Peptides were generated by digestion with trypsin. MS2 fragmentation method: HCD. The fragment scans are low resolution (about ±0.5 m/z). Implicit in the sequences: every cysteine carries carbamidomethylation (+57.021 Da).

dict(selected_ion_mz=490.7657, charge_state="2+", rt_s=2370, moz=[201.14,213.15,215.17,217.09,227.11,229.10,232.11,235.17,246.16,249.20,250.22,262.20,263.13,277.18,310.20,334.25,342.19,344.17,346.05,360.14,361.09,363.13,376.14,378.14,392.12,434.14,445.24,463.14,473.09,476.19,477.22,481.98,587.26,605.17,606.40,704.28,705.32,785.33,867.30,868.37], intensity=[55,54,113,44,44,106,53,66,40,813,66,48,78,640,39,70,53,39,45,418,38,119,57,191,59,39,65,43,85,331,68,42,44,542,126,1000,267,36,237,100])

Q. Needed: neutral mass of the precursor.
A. The neutral mass is 979.517 Da, from (m/z − 1.00728) × 2.

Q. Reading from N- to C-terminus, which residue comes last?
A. R (arginine).

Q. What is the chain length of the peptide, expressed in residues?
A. It contains 8 residues.

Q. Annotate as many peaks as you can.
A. 232.11: y2, 363.13: y3, 476.19: y4, 605.17: y5, 704.28: y6, 867.30: y7, 434.14: y7++, 277.18: b2, 376.14: b3, 346.05: y3-NH3, 587.26: y5-H2O, 249.20: a2, 705.32: y6 M+1, 868.37: y7 M+1

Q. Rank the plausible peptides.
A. LYVEIMGR
Confidence: 0.99

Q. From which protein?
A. Rqc2 homolog RqcH (rqcH, O34693), residues 118 to 125.

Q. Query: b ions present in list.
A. b2 and b3.